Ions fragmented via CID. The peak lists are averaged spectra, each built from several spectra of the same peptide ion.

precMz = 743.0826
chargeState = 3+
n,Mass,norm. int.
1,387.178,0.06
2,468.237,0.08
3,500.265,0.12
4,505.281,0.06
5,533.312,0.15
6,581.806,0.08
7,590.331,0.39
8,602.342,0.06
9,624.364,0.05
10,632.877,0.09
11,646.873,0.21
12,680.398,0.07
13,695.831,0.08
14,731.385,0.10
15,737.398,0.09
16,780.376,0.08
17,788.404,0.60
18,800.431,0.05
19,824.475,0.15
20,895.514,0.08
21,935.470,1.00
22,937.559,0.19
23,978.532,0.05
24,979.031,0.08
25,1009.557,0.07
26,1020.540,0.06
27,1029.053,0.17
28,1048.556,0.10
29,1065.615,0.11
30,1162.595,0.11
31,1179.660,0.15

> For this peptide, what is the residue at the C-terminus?
Lysine (K).

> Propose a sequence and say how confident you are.
GITDLKPVLQNIFGENLVEK, probability 0.99

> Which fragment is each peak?
- y5, 602.342
- y6 +E, 731.385
- y7 +G, 788.404
- y8 +F, 935.470
- y8^2+, 468.237
- y9 +I, 1048.556
- y10 +N, 1162.595
- y10^2+, 581.806
- y14^2+, 800.431
- y17^2+ +DLK, 978.532
- y18^2+ +T, 1029.053
- b4, 387.178
- b5 +L, 500.265
- b8 +KPV, 824.475
- b9 +L, 937.559
- b10 +Q, 1065.615
- b10^2+, 533.312
- b11 +N, 1179.660
- b11^2+, 590.331
- b12^2+ +I, 646.873
- y18-17^2+, 1020.540
- precursor-17^3+, 737.398
- y17^2+ iso1, 979.031

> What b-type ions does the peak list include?
b4, b5, b8, b9, b10, b11 and b12.

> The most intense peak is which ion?
Peak m/z 935.470 -> y8: the last 8 residues (FGENLVEK), charge 1+.

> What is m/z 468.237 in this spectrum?
The ion y8^2+ gives the peak at m/z 468.237; it corresponds to the last 8 residues (FGENLVEK), charge 2+.

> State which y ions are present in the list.
y5, y6, y7, y8, y9, y10, y14, y17 and y18.